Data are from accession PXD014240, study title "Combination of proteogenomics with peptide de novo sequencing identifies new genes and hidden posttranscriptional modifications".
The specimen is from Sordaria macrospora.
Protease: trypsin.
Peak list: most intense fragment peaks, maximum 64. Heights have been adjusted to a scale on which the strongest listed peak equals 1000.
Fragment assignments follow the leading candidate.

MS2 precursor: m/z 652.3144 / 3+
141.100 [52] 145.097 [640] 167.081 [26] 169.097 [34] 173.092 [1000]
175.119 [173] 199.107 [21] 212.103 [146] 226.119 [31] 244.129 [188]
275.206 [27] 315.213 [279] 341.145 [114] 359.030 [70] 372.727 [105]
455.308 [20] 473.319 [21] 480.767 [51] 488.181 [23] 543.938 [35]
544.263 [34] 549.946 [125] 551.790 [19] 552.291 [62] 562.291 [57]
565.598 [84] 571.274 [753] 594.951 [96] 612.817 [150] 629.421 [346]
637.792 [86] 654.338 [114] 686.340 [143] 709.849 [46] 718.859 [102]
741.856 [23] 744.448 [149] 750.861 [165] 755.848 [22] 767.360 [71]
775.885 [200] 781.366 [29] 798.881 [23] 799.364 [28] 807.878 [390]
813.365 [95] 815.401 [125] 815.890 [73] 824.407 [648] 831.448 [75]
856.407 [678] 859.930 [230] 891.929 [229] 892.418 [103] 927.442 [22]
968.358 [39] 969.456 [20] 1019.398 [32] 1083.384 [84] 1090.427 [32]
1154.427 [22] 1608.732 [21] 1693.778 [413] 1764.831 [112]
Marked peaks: y1+ +R = 175.119, y5+ = 629.421, y5++ = 315.213, y6+ +D = 744.448, y6++ = 372.727, y8++ +TD = 480.767, y9++ +Y = 562.291, y10++ +T = 612.817, y11++ +M(+15.99) = 686.340, y12++ +E = 750.861, y13++ +N = 807.878, y14++ +P = 856.407, y14+++ = 571.274, y15++ +A = 891.929, y15+++ = 594.951, y16++ +A = 927.442, b2+ +TA = 173.092, b3+ +A = 244.129, y11-CH4SO++ = 654.338, y12-CH4SO++ = 718.859, y12-H2O++ = 741.856, y13-CH4SO++ = 775.885, y13-H2O++ = 798.881, y13-NH3++ = 799.364, y14-H2O+ = 1693.778, y14-CH4SO++ = 824.407, y15-H2O+ = 1764.831, y15-CH4SO++ = 859.930, b3-H2O+ = 226.119, a2+ = 145.097, int. AP = 169.097, int. PN = 212.103, int. PNE = 341.145, int. KGIR = 455.308, int. PNEM(+15.99) = 488.181
Suggested sequence: TAAPNEM(+15.99)TYTDDKGIRR
Confidence: secure, 99%
Modified residues: oxidation on M7
Calculated mass: 1953.9214 Da
Error: -0.0 ppm
Intensity explained: 84%
Backbone bonds with an ion: 12 of 16
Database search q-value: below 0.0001
Protein: Uncharacterized protein (SMACR_10001, A0A8S8ZEX0)
Position in protein: 62-78
Species: Sordaria macrospora
Precursor neutral mass: 1953.921 Da
Residues whose order the peaks leave open: T10-D11, K13-R16